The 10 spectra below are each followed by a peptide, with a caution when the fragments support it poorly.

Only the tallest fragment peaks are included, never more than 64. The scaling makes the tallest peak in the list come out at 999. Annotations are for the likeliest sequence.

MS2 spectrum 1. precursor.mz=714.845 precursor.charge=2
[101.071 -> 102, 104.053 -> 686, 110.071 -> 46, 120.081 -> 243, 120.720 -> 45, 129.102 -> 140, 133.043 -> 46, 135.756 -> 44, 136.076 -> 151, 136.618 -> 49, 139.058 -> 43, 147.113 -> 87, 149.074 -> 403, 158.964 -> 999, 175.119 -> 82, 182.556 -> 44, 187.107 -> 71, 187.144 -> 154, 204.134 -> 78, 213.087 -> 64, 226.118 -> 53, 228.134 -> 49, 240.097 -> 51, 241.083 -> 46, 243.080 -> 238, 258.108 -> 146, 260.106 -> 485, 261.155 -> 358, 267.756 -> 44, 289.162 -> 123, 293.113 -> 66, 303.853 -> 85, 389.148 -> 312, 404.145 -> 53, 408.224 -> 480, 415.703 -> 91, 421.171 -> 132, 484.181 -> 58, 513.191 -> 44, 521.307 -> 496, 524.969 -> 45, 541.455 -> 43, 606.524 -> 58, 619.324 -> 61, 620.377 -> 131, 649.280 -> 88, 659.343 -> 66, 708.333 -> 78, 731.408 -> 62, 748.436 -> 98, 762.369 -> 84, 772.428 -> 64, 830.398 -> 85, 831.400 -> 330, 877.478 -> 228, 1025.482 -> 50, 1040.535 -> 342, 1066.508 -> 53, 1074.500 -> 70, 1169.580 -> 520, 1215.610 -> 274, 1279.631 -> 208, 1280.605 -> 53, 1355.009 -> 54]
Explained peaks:
101.07  imm(Q)
104.05  imm(M)
120.08  imm(F)
129.10  y1-H2O
136.08  imm(Y)
147.11  y1
187.11  y2-NH3
204.13  y2
228.13  QV internal
240.10  QE-H2O internal
243.08  b2-NH3
258.11  QE internal
260.11  b2
261.16  y3
293.11  EY internal
389.15  b3
408.22  y4
421.17  QEY internal
521.31  y5
620.38  y6
731.41  y7-NH3
748.44  y7
877.48  y8
1040.54  y9
1169.58  y10
1279.63  y11-H2O
1280.61  y11-NH3
ID: MQEYEQVLFGGK, probability 0.99
Intensity explained: 59%; Backbone bonds with an ion: 10 of 11; From protein: histidine kinase (NVIE_001570, A0A060HME2); Position in protein: 54-65; Taxon: Nitrososphaera viennensis; Stretches of unproven order: M1-Q2

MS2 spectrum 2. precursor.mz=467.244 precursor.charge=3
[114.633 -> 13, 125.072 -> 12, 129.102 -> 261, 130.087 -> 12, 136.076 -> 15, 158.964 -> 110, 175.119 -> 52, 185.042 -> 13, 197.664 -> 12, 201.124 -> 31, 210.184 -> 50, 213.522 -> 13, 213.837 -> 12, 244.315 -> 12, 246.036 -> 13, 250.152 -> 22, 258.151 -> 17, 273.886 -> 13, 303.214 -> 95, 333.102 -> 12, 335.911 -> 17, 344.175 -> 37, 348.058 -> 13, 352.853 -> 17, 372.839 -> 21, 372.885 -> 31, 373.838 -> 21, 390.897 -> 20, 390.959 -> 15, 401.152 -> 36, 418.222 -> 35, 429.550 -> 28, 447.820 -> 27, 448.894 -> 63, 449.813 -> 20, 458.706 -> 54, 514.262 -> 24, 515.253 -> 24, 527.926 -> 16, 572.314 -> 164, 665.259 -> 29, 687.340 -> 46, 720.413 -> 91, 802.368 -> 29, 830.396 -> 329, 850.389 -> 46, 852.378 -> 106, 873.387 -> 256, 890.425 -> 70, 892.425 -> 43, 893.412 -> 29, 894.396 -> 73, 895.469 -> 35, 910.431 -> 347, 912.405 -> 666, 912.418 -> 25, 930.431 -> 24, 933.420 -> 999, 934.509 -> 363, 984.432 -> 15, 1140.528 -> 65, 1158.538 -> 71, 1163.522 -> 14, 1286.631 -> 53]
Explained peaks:
175.12  y1
258.15  y4²⁺
303.21  y2
344.18  y6²⁺
429.55  y11³⁺
515.25  y9²⁺
572.31  y5
687.34  y6
802.37  y7
912.42  y8-H2O
930.43  y8
1140.53  y10-H2O
1158.54  y10
1286.63  y11
ID: LKEVQDDGPDKR, probability 0.90
Intensity explained: 14%; Backbone bonds with an ion: 10 of 11; From protein: Uncharacterized protein (NVIE_027040, A0A060HVB6); Position in protein: 637-648; Taxon: Nitrososphaera viennensis; Stretches of unproven order: P9-D10

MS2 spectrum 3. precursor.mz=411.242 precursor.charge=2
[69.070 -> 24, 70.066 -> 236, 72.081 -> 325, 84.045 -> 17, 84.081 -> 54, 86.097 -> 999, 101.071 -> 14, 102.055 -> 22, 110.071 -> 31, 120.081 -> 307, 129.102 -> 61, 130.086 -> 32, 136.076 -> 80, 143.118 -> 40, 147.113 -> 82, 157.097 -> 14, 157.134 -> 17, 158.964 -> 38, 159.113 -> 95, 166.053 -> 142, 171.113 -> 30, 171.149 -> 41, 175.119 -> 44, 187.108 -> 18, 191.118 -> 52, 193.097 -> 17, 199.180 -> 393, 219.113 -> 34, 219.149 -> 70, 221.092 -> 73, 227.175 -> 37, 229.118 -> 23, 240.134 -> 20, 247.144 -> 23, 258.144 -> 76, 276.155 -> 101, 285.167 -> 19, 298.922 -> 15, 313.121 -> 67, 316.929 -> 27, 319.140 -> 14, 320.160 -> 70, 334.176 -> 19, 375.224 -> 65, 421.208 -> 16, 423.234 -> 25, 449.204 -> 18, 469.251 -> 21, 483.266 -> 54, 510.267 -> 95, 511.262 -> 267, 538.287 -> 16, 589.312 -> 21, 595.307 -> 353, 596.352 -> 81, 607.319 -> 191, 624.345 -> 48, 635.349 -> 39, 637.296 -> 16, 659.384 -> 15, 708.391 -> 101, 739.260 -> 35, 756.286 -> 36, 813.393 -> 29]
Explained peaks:
72.08  imm(V)
84.05  imm(E-H2O)
84.08  imm(K-NH3)
86.10  imm(L/I)
102.06  imm(E)
129.10  y1-H2O
130.09  y1-NH3
136.08  imm(Y)
143.12  IG-CO internal
147.11  y1
171.11  IG internal
193.10  GY-CO internal
199.18  a2
221.09  GY internal
227.18  b2
229.12  VE internal
258.14  y2-H2O
276.16  y2
320.16  GYV internal
334.18  IGY internal
375.22  y3
449.20  GYVE internal
538.29  y4
595.31  y5
708.39  y6
ID: LIGYVEK, probability 0.99
Intensity explained: 57%; Backbone bonds with an ion: 6 of 6; From protein: DNA-directed RNA polymerase subunit beta (rpoB, A0A060HG39); Position in protein: 485-491; Taxon: Nitrososphaera viennensis; Stretches of unproven order: none

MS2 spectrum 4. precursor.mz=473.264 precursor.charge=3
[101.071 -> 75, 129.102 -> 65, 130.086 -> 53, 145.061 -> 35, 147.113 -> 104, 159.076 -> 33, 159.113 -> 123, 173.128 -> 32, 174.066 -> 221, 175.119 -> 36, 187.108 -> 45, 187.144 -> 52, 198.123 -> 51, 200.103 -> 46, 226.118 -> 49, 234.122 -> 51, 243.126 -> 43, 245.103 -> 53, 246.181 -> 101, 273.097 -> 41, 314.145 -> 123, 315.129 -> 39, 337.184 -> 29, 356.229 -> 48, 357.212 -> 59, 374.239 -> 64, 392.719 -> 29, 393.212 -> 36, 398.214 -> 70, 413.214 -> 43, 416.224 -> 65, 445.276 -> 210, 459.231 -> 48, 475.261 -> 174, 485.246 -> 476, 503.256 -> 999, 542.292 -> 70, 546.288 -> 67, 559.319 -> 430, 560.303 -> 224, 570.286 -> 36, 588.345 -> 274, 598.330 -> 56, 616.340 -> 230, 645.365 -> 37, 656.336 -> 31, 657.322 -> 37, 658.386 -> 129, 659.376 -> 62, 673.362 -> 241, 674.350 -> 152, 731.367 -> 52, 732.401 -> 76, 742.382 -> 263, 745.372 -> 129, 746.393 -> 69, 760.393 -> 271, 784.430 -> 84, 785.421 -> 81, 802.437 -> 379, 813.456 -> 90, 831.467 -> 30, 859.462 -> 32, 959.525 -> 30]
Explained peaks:
101.07  imm(Q)
129.10  y1-H2O
130.09  y1-NH3
145.06  GS internal
147.11  y1
159.08  GT internal
159.11  SV-CO internal
187.11  SV internal
200.10  b4-NH3²⁺
243.13  b5-H2O²⁺
246.18  y2
314.15  NAQ internal
337.18  b7²⁺
356.23  y3-H2O
357.21  y3-NH3
374.24  y3
392.72  y8-H2O²⁺
393.21  y8-NH3²⁺
398.21  b4-H2O
413.21  VNAQ internal
416.22  b4
445.28  y4
475.26  a5
485.25  b5-H2O
503.26  b5
542.29  y5-NH3
559.32  y5
588.35  a6
598.33  b6-H2O
616.34  b6
645.37  a7
656.34  b7-NH3
658.39  y6
673.36  b7
732.40  a8
742.38  b8-H2O
760.39  b8
784.43  y8-H2O
785.42  y8-NH3
802.44  y8
831.47  a9
859.46  b9
ID: RGTTSLGSVNAQVK, probability 0.99
Intensity explained: 78%; Backbone bonds with an ion: 10 of 13; From protein: Uncharacterized protein (NVIE_016740, A0A060HS03); Position in protein: 88-101; Taxon: Nitrososphaera viennensis; Stretches of unproven order: R1-T4

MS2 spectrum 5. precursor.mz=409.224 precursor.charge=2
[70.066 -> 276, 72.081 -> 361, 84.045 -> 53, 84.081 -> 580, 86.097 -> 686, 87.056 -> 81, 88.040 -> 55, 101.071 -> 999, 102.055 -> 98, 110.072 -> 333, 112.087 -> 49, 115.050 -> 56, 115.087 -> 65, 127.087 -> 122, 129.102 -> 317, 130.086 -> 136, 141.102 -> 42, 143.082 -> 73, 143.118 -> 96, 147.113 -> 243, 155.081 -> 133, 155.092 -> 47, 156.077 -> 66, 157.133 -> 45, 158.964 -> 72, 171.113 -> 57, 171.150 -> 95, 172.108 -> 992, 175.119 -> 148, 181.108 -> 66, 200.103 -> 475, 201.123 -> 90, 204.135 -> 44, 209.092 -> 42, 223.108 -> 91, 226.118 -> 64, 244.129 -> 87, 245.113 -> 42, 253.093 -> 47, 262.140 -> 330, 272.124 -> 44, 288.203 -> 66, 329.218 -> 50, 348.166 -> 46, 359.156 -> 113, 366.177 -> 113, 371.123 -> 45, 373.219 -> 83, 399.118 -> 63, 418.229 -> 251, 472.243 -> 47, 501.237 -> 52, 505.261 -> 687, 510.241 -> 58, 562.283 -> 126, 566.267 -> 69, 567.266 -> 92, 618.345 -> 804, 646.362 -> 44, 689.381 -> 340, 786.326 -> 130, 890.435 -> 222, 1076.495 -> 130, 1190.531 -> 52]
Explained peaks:
84.05  imm(Q-NH3)
84.08  imm(K-NH3)
86.10  imm(L/I)
88.04  imm(D)
101.07  a1
129.10  y1-H2O
130.09  y1-NH3
147.11  y1
172.11  a2
200.10  b2
244.13  y4-H2O²⁺
359.16  DDK internal
472.24  LDDK internal
505.26  y4
618.35  y5
689.38  y6
ID: QALDDKK, probability 0.45; or QALDKDK, probability 0.35; or something unlisted, probability 0.20

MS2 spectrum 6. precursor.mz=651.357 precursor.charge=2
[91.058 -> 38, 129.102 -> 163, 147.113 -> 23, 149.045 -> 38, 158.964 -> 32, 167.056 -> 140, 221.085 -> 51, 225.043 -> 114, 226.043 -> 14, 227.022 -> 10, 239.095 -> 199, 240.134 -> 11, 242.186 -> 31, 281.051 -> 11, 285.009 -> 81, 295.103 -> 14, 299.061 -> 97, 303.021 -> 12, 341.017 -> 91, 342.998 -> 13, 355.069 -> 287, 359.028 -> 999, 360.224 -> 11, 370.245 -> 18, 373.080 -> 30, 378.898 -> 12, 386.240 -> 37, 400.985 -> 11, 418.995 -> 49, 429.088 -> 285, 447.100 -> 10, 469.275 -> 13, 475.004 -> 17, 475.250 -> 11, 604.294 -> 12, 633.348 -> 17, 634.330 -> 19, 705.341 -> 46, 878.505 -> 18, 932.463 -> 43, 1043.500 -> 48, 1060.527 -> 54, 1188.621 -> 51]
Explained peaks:
129.10  y1-H2O
147.11  y1
242.19  b2
360.22  y3
370.25  b3
475.25  y4
604.29  y5
705.34  y6
932.46  y8
1043.50  y9-NH3
1060.53  y9
1188.62  y10
ID: LKQNITEDNVK, probability 0.90
Intensity explained: 16%; Backbone bonds with an ion: 8 of 10; From protein: Large ribosomal subunit protein P1 (rpl12p, A0A060HQZ0); Position in protein: 22-32; Taxon: Nitrososphaera viennensis; Stretches of unproven order: N4-I5, N9-V10

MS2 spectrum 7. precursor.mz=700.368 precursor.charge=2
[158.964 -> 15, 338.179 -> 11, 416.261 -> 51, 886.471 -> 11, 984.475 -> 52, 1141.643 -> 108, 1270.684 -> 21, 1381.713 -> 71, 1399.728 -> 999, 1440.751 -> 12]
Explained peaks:
416.26  y3
886.47  y7
984.48  b8
1141.64  y9
1270.68  y10
1399.73  p
ID: EEVRQNIDQIR, probability 0.90
Intensity explained: 92%; Backbone bonds with an ion: 4 of 10; From protein: Putative iron/lead transporter (NVIE_013460, A0A060HJ83); Position in protein: 380-390; Taxon: Nitrososphaera viennensis; Stretches of unproven order: V3-R4, Q5-D8, Q9-R11

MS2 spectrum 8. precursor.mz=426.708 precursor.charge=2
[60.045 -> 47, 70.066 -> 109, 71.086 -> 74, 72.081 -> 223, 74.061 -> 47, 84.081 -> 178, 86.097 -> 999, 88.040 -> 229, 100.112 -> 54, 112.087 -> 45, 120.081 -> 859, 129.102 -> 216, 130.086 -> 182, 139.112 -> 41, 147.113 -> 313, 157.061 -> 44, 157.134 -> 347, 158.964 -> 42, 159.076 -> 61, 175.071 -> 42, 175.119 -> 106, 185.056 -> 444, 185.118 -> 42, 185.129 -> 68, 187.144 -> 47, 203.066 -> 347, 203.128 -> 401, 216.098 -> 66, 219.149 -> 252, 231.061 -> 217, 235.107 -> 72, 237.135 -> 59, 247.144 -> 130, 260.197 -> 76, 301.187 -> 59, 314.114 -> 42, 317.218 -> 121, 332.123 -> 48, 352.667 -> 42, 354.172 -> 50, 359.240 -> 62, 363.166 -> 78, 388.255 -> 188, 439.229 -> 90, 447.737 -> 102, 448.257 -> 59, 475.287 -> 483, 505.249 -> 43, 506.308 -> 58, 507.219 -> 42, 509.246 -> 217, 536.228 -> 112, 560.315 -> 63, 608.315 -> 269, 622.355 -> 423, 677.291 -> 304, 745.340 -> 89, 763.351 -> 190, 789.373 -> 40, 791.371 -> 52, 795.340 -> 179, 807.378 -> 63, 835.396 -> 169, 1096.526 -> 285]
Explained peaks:
60.05  imm(S)
84.08  imm(K-NH3)
86.10  imm(L/I)
88.04  a1
120.08  imm(F)
129.10  y1-H2O
130.09  y1-NH3
147.11  y1
159.08  SA internal
203.07  a2
216.10  SAG internal
231.06  b2
235.11  FS internal
260.20  y2
317.22  y3
363.17  FSAG internal
388.26  y4
475.29  y5
622.36  y6
ID: DDFSAGIK, probability 0.99
Intensity explained: 49%; Backbone bonds with an ion: 6 of 7; From protein: histidine kinase (NVIE_026350, A0A060HK76); Position in protein: 103-110; Taxon: Nitrososphaera viennensis; Stretches of unproven order: none

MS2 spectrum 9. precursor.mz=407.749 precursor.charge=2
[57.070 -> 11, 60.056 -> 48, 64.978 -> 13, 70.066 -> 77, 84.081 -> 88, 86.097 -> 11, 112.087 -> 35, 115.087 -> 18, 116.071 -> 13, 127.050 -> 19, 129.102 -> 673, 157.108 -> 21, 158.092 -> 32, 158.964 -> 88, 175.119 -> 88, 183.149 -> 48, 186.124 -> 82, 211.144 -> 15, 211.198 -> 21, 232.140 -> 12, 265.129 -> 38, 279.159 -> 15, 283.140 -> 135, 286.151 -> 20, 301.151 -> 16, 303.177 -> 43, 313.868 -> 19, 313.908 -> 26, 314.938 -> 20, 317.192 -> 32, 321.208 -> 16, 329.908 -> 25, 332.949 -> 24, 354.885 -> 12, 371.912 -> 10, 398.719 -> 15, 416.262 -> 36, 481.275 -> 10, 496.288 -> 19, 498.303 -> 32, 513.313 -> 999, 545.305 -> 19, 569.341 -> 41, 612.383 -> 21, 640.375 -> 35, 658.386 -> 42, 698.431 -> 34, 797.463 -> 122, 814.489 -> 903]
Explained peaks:
86.10  imm(L/I)
112.09  imm(R-NH3)
157.11  y1-H2O
158.09  y1-NH3
175.12  y1
317.19  y3
481.28  b4-NH3
498.30  b4
545.31  y5
569.34  b5
612.38  a6
640.38  b6
658.39  y6
814.49  p
ID: RIVEAAR, probability 0.90
Intensity explained: 31%; Backbone bonds with an ion: 5 of 6; From protein: Uncharacterized protein (NVIE_018270, A0A060HSE2); Position in protein: 69-75; Taxon: Nitrososphaera viennensis; Stretches of unproven order: V3-E4

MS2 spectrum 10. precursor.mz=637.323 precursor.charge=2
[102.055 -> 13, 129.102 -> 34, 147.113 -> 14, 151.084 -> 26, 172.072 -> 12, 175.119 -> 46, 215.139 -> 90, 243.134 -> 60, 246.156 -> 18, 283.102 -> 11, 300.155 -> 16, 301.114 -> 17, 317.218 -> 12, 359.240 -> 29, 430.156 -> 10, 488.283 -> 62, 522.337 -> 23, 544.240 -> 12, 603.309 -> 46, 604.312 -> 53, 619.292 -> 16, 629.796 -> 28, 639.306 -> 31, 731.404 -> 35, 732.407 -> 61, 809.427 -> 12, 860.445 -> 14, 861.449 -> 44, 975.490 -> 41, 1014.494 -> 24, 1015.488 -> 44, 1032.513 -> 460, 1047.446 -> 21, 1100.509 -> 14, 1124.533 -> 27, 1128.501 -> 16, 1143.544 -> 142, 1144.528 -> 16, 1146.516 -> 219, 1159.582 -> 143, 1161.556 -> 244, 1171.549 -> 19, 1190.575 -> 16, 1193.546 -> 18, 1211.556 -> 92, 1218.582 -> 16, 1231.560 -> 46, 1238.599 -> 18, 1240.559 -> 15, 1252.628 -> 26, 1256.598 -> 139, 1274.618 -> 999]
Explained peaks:
102.06  imm(E)
175.12  y1
215.14  a2
243.13  b2
246.16  y2
300.16  b3
359.24  y3
488.28  y4
603.31  y5
731.40  y6
860.45  y7
1014.49  y9-NH3
ID: IEGNEKDELAR, probability 0.99
Intensity explained: 12%; Backbone bonds with an ion: 9 of 10; From protein: Archaeal thermosome (thsA, A0A060HVX6); Position in protein: 150-160; Taxon: Nitrososphaera viennensis; Stretches of unproven order: I1-E2

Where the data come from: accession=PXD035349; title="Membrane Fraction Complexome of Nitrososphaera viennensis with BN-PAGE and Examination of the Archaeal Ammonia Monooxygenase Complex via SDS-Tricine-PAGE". The sample was obtained from Nitrososphaera viennensis EN76. The study characterises the membrane protein complexes of the ammonia-oxidizing archaeon Nitrososphaera viennensis to determine the subunit composition of the ammonia monooxygenase (AMO) complex. Membrane proteins from bioreactor-grown cells were separated by blue native PAGE, and gel bands were analysed by proteomics. The main AMO band was further resolved by SDS-Tricine-PAGE, and an AmoC band was digested with trypsin, chymotrypsin or GluC to distinguish AmoC homologs. Digestion of the proteins employed trypsin. Source instrument: Q Exactive HF. Fragment m/z values are singly charged equivalents where a charge could be assigned, and as recorded otherwise.